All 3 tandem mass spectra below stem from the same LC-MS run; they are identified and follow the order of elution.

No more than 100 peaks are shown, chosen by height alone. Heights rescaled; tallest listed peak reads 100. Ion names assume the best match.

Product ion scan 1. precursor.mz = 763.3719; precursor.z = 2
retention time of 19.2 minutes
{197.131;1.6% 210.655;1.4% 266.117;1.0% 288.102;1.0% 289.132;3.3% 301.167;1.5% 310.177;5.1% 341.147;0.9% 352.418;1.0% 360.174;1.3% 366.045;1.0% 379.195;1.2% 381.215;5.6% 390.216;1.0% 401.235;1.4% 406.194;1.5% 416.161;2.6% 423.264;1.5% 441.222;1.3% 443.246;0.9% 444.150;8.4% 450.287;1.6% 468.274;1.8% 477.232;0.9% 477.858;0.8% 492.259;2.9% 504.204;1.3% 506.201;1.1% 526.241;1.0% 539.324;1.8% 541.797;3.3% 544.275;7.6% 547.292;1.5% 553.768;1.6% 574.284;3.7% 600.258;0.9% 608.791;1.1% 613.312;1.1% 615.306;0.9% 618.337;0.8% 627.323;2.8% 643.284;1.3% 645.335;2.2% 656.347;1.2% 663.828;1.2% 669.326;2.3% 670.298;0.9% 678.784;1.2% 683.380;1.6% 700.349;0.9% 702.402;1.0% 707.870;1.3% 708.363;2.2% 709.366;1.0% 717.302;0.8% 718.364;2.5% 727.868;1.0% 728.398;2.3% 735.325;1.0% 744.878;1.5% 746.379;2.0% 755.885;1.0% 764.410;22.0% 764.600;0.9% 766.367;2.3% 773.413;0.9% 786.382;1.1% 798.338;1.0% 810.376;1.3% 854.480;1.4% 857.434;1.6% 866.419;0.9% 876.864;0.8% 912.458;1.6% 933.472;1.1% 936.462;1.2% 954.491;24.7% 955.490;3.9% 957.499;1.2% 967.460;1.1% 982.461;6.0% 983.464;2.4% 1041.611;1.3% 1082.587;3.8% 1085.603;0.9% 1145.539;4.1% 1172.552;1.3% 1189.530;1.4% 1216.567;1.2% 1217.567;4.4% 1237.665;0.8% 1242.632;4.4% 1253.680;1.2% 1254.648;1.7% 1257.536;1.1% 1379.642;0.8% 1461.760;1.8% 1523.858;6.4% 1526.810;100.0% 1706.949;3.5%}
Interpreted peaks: 954.49 y8+, 444.15 b4+, 544.28 y4+, 982.46 b9+, 381.22 y3+, 310.18 y2+, 1242.63 y10+, 1145.54 b10+, 955.49 y8+ M+1, 1082.59 y9+, 574.28 int. PEIAY, 541.80 y9++, 416.16 a4+, 983.46 b9+ M+1, 728.40 y6+, 857.43 y7+, 1216.57 b11+, 608.79 b11++, 798.34 b7+, 266.12 b3-H2O+, 615.31 y5+, 477.23 int. EIAY, 1379.64 b12+
Best hit: [Gln->pyro-Glu]-QTAC[Carbamidomethyl]KPEIAYAYK (confidence 0.99)
Mods: cyclisation to pyroglutamate on the N-terminus and carbamidomethylation on C4 | Calculated mass: 1524.7283 Da | Explained intensity: 29%

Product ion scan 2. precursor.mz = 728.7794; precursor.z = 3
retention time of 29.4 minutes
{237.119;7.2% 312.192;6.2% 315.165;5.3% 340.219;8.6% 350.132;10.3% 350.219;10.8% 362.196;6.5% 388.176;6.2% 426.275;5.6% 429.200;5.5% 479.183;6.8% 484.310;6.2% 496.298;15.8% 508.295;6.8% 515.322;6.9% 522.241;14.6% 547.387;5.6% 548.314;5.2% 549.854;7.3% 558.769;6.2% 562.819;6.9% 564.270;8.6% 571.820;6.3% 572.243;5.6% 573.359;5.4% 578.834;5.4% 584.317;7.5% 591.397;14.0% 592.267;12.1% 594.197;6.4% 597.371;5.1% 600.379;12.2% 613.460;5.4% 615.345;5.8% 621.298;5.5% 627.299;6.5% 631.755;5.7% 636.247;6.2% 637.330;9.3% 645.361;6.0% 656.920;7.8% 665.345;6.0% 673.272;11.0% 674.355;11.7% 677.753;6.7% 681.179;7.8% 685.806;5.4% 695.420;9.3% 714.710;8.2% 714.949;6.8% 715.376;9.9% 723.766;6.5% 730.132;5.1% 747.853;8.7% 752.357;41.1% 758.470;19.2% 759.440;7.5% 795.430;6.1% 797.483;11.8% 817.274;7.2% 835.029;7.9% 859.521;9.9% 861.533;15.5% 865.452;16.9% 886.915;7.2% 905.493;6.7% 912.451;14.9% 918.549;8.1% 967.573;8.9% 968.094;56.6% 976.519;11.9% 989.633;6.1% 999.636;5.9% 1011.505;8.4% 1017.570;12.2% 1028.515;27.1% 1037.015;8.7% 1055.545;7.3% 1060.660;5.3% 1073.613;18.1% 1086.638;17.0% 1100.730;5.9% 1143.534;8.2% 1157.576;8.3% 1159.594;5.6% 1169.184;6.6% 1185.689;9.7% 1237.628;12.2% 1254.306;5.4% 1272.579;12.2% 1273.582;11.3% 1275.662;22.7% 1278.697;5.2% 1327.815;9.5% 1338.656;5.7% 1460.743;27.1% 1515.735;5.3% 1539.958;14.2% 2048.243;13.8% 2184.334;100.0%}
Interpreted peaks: 2184.33 parent+, 1086.64 y9+, 861.53 y15++, 1539.96 b14+, 591.40 b5+, 600.38 b11++, 797.48 y14++, 350.22 b3+, 1185.69 y10+, 1327.82 b12+, 967.57 y8-H2O+, 549.85 b10++, 645.36 y5+, 999.64 b9+
Best hit: HIVLKPPTIVTQVIEVNKR (confidence 0.90)
Mods: none | Calculated mass: 2183.3154 Da | Explained intensity: 23%

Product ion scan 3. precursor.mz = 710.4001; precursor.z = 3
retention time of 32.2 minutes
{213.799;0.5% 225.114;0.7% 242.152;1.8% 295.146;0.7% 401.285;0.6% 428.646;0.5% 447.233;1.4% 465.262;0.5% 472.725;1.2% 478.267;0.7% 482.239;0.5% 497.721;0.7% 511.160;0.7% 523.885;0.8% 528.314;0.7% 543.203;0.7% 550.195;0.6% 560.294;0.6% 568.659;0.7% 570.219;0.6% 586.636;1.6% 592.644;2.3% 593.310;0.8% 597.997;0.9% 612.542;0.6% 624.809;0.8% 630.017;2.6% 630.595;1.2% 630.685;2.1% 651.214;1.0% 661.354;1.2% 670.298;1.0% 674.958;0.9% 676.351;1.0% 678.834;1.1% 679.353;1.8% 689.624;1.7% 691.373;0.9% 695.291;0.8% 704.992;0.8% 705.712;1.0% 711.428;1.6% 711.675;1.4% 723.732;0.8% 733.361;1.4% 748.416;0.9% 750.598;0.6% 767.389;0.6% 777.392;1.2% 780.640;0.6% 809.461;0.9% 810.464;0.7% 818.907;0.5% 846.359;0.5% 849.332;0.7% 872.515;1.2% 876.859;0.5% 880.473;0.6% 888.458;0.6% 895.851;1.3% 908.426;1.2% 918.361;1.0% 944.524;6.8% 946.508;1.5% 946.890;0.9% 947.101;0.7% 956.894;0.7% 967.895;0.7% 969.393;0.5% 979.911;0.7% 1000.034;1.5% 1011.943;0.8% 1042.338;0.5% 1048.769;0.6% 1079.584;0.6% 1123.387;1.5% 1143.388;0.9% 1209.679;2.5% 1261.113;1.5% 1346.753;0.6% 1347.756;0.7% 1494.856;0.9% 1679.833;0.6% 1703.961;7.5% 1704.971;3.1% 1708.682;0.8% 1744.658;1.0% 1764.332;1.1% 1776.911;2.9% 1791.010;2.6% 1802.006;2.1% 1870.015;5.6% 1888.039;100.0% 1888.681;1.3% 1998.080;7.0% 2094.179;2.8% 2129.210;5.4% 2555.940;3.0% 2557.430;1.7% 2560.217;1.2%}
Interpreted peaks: 1888.04 y16+, 1703.96 y14+, 1998.08 y17-H2O+, 944.52 y16++, 1870.02 y16-H2O+, 1704.97 y14+ M+1, 630.02 y16+++, 1791.01 y15+, 1209.68 y10+, 679.35 int. PSPLFH, 242.15 b2+, 1000.03 y17-NH3++, 872.52 y7+, 1347.76 y11+ M+1, 401.29 y3+, 1346.75 y11+
Best hit: LQPSPLFHSHLETLQLLR (confidence 0.90)
Mods: none | Calculated mass: 2128.1793 Da | Explained intensity: 62%

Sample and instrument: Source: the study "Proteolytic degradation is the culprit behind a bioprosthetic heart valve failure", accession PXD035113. Source organism: Homo sapiens. The study asks which factors drive structural valve deterioration of bioprosthetic heart valves fixed with ethylene glycol diglycidyl ether (EGDE) instead of glutaraldehyde. Proteomes of EGDE-treated bioprosthetic valves explanted because of structural valve deterioration were compared with native aortic valves excised for calcific aortic valve disease. Proteolysis was carried out with trypsin. Instrument of acquisition: maXis.